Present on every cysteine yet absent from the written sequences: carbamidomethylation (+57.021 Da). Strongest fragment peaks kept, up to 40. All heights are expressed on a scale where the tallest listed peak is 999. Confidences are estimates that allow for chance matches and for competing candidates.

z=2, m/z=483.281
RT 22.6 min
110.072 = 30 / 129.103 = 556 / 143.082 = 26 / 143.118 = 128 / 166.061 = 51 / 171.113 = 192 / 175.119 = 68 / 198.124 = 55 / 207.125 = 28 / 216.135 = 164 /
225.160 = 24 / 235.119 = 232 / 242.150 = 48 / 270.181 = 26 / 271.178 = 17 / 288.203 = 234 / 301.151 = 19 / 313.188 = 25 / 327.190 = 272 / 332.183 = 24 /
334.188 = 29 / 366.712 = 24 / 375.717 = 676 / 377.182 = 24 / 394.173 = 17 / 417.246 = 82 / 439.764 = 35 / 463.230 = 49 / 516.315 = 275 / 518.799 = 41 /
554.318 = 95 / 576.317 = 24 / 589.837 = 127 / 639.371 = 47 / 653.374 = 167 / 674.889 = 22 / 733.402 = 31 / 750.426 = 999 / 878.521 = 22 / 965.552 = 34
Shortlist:
  SKPHVEIR | 99%
Modified residues: none; Chemical formula: C42H72N14O12; Monoisotopic mass: 964.5454 Da; Bonds covered: 7 of 7; Protein match: Cellular retinoic acid-binding protein 1 (CRABP1, P29762); Position in protein: 38-45; Species: Homo sapiens; Order not shown by the fragments: none
Fragment annotation: 110.072 imm H | 175.119 y1 | 198.124 b2-H2O | 207.125 PH-CO internal | 216.135 b2 | 235.119 PH internal | 271.178 y2-NH3 | 288.203 y2 | 313.188 b3 | 327.190 y5^2 | 334.188 PHV internal | 366.712 y6-H2O^2 | 375.717 y6^2 | 417.246 y3 | 439.764 y7^2 | 463.230 PHVE internal | 516.315 y4 | 576.317 PHVEI internal | 653.374 y5 | 733.402 y6-NH3 | 750.426 y6 | 878.521 y7 | 965.552 precursor

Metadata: Organism of origin: Homo sapiens. Fragmentation method: HCD.